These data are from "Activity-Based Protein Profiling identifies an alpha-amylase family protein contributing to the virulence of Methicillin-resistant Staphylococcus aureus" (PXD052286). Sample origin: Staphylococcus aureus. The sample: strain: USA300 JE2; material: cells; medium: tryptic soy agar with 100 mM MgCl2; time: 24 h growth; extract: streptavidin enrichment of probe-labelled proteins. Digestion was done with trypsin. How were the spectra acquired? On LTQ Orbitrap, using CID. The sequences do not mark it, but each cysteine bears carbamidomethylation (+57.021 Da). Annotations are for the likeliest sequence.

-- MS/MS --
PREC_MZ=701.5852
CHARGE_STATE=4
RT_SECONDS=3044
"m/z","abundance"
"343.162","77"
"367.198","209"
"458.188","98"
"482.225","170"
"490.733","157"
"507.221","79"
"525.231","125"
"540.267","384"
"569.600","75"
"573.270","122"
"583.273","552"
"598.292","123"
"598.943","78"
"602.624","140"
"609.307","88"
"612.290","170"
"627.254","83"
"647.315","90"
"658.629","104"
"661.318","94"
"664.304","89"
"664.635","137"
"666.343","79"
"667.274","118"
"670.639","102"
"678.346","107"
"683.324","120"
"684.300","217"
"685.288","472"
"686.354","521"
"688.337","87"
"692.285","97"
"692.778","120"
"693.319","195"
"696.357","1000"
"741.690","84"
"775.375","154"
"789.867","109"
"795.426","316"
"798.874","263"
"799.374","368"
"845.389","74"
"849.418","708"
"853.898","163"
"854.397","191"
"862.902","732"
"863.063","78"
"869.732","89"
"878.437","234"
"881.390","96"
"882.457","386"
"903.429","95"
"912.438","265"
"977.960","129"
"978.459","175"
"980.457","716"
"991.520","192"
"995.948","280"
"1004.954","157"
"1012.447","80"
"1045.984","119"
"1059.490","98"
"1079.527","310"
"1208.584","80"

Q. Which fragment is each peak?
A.
ion	m/z
y6	696.36
y15^2+	862.90
b9	980.46
b8	849.42
y5	583.27
b7	686.35
y8	882.46
y14^2+ isotope	799.37
y7	795.43
b10	1079.53
y16^2+	912.44
y14^2+	798.87
y3	367.20
y15-NH3^2+	854.40
y17^2+ isotope	978.46
y4	482.23
y15-H2O^2+	853.90
y17^2+	977.96
b6	573.27
y14-H2O^2+	789.87
y6-H2O	678.35
y18^2+	1059.49
NDLD internal	458.19
y16-H2O^2+	903.43
NDL internal	343.16

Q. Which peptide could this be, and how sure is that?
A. VVGDMALYMVQNDLDEQSVITDGYK (confident, 99%)

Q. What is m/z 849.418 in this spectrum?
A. You are looking at b8 at m/z 849.418, which corresponds to the first 8 residues (VVGDMALY), charge 1+.

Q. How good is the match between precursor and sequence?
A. m/z (calc) = 701.5846; error = +0.9 ppm.